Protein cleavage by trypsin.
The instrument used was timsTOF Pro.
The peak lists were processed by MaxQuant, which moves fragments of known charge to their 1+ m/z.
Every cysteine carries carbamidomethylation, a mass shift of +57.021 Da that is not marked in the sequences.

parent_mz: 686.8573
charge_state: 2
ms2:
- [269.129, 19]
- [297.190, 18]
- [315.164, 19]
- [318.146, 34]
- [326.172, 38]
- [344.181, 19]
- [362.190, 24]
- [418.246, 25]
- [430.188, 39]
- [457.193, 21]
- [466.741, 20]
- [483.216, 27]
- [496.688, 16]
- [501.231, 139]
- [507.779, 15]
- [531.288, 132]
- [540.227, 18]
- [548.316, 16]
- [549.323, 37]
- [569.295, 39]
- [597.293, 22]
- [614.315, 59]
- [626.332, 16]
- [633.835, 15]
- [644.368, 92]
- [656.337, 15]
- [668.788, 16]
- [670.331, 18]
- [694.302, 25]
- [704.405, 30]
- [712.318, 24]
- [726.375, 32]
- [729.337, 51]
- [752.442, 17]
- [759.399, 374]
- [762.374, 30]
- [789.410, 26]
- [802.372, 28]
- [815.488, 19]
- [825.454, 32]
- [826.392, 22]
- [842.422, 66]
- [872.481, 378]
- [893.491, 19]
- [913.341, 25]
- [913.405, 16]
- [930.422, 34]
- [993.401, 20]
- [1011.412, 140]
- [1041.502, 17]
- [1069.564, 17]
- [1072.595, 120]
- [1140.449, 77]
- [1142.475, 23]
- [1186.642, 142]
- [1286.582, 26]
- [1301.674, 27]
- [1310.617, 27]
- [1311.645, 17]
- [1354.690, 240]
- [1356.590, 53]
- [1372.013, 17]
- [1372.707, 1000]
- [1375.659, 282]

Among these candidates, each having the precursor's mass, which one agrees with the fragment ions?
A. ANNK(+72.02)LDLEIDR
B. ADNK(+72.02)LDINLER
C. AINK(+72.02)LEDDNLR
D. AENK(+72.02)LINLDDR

B. b and y ions matched to peaks: 1 for A, 12 for B, 1 for C and 1 for D.

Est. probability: 90%
What each peak is:
b4-H2O 483.216
b4 501.231
y4 531.288
b5-NH3 597.293
b5 614.315
y5 644.368
b6-NH3 712.318
b6 729.337
y6 759.399
b7 842.422
y7 872.481
b9 1069.564
y8 1072.595
y9 1186.642
y10 1301.674
precursor 1372.707